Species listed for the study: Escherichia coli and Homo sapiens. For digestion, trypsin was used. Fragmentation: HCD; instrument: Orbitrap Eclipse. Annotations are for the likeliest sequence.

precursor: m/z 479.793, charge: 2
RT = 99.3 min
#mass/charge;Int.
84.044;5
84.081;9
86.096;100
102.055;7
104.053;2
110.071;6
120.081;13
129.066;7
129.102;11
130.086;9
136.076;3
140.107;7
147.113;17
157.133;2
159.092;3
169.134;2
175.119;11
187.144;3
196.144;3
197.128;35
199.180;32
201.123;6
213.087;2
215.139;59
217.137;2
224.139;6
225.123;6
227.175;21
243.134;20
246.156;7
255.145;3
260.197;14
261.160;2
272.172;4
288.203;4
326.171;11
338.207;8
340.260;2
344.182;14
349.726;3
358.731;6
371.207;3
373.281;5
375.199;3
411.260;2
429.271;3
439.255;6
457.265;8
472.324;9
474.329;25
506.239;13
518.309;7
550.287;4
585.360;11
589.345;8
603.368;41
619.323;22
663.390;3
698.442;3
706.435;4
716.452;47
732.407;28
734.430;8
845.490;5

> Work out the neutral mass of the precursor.
957.571 Da; that is (m/z − 1.00728) times 2.

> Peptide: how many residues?
A total of 7 residues.

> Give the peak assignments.
175.119 -> y(1), 288.203 -> y(2), 472.324 -> y(3), 603.368 -> y(4), 716.452 -> y(5), 358.731 -> y(5)²⁺, 243.134 -> b(2), 225.123 -> b(2)-H2O, 338.207 -> b(3)-H2O, 102.055 -> a(1), 215.139 -> a(2), 199.180 -> int. LL-CO, 227.175 -> int. LL, 84.044 -> imm(E-H2O), 86.096 -> imm(L/I), 104.053 -> imm(M)

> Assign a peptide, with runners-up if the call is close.
ELLMK[+56.0262]LR
Confidence: 0.85
Next best: anything else (confidence 0.15)

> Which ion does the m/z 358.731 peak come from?
m/z 358.731, ion y(5)²⁺, the last 5 residues (LMKLR), charge 2+.

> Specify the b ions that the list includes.
b2.